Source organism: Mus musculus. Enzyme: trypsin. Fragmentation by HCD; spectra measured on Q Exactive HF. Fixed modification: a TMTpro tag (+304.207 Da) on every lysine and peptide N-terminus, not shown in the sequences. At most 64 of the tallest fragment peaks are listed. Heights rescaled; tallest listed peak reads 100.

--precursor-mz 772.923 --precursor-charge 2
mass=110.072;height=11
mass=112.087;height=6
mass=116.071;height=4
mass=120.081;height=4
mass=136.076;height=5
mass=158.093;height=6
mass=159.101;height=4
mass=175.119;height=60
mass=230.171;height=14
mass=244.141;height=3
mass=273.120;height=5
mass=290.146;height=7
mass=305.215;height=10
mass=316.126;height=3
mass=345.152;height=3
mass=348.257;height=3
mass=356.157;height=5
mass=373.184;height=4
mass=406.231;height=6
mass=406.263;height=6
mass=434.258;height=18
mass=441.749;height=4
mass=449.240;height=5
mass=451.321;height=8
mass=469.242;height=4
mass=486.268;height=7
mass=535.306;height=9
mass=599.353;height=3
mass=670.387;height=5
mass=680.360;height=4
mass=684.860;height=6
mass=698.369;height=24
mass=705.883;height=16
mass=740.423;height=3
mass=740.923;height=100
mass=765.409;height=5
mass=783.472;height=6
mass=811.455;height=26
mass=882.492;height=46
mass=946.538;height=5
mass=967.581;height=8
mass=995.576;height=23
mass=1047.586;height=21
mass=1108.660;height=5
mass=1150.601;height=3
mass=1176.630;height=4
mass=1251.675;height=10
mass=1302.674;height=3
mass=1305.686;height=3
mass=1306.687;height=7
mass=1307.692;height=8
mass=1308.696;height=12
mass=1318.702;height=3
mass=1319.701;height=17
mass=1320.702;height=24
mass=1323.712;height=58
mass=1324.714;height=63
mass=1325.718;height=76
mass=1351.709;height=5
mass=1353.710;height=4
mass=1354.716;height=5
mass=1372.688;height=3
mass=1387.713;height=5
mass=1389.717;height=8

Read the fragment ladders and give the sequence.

A neutral mass of 1543.831 Da follows from the precursor at m/z 772.923 with charge 2+.

b fragments, read from the N-terminus, starting with one proton (1.007):
b1 434.258: +433.251 = E with the terminal +304.21
b2 535.306: +101.048 = T
b3 698.369: +163.063 = Y
b4 811.455: +113.086 = L/I
b5 882.492: +71.037 = A
b6 995.576: +113.084 = L/I
b7 1108.660: +113.084 = L/I
Delta (MH+ - H2O - last b): 418.17 = an open gap

The steps fix ETYLALL[gap 418.17], where a mass stands for residues that they leave open. L = Leu or Ile.

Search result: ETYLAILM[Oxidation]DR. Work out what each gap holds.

M[Oxidation]DR weighs 418.163, for the gap of 418.17.
Calculated mass 1543.824 Da; observed 1543.831 Da.

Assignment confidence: near certain, 99%
Labelled peaks: 112.087 (R-NH3 immonium); 136.076 (Y immonium); 158.093 (y1-NH3); 175.119 (y1); 273.120 (y2-NH3); 290.146 (y2); 305.215 (cleaved tag); 373.184 (y3-CH4SO); 406.263 (a1); 434.258 (b1); 449.240 (internal TYLA); 486.268 (y4-CH4SO); 535.306 (b2); 599.353 (y5-CH4SO); 670.387 (y6-CH4SO); 680.360 (b3-H2O); 698.369 (b3); 740.923 (prec-CH4SO++); 783.472 (y7-CH4SO); 811.455 (b4); 882.492 (b5); 946.538 (y8-CH4SO); 967.581 (a6); 995.576 (b6); 1047.586 (y9-CH4SO); 1108.660 (b7)